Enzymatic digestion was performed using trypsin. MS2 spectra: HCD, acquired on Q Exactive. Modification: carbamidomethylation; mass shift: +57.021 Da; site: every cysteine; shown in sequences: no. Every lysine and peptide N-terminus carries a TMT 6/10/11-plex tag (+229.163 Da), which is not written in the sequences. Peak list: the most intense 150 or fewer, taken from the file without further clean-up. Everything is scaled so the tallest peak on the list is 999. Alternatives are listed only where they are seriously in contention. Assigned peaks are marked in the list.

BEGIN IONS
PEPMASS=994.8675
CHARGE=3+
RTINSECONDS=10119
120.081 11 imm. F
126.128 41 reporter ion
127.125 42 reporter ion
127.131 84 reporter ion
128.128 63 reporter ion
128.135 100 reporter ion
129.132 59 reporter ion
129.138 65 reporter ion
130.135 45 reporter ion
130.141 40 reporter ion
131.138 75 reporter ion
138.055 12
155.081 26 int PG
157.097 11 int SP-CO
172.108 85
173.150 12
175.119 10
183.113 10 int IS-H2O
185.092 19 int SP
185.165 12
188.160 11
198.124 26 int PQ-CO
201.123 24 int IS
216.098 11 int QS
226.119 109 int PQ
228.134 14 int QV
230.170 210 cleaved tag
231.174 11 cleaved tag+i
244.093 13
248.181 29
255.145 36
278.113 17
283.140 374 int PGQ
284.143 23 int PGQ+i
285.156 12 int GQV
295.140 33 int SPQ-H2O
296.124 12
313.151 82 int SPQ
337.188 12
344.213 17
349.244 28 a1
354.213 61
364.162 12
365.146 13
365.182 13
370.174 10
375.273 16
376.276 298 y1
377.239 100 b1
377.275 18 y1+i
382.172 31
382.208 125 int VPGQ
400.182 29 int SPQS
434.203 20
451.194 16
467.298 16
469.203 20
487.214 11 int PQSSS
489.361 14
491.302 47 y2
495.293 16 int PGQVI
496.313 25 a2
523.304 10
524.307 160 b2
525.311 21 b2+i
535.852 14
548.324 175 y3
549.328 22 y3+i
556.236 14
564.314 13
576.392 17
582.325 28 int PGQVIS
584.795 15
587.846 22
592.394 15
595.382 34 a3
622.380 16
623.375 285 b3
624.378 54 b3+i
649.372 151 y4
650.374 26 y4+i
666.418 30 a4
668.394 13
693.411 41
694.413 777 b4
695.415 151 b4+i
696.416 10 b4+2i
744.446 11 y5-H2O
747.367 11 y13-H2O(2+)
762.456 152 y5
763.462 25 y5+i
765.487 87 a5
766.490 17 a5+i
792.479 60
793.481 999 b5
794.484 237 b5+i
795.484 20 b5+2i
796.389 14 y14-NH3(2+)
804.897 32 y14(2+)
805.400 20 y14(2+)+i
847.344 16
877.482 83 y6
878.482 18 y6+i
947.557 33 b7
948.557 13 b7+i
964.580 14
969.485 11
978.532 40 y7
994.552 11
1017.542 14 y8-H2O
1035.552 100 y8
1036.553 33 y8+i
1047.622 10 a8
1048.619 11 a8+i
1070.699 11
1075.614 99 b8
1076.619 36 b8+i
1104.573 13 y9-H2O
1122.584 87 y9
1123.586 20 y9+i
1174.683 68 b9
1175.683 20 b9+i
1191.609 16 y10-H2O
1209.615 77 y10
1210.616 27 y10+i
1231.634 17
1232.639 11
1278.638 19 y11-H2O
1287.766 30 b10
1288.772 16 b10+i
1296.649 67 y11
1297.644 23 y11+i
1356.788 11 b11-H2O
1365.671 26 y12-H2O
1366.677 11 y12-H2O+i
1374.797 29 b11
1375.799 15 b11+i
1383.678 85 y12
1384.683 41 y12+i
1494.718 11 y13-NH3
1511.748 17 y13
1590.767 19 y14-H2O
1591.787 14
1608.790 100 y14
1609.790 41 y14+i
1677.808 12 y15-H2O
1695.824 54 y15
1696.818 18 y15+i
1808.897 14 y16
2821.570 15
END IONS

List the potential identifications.
FFVAVPGQVISPQSSSSGTDLTGDK [secure]

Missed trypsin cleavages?
No site was missed.